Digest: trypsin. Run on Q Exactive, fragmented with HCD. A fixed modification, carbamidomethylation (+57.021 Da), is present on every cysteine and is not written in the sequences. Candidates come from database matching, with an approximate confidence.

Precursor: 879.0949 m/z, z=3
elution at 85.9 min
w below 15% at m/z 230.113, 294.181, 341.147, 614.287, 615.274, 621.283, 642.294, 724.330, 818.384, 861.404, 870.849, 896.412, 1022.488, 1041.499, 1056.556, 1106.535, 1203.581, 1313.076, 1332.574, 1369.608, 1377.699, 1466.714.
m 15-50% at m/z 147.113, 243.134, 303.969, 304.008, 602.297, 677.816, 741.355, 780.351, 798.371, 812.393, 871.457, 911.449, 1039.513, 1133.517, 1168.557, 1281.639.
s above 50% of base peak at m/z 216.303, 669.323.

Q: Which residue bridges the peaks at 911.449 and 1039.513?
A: Peak-to-peak difference 128.064; matches glutamine (Q), residue mass 128.059.

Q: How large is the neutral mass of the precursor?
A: From (m/z − 1.00728) × 3 we get 2634.263 Da.

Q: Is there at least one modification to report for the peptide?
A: Negative.

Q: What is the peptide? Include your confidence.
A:
1) IEGGNGNVATQQNALEQLEPDYFK - high, 99%

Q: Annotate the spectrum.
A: 147.113: y1, 294.181: y2, 669.323: y5, 798.371: y6, 911.449: y7, 1039.513: y8, 1168.557: y9, 1281.639: y10, 1466.714: y12, 243.134: b2, 642.294: b7, 741.355: b8, 812.393: b9, 1041.499: b11, 780.351: y6-H2O, 1022.488: y8-NH3, 724.330: b8-NH3, 896.412: b10-NH3, 614.287: a7, 230.113: internal TQ

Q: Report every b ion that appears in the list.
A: b2, b7, b8, b9 and b11.

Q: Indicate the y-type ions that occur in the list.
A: y1, y2, y5, y6, y7, y8, y9, y10 and y12.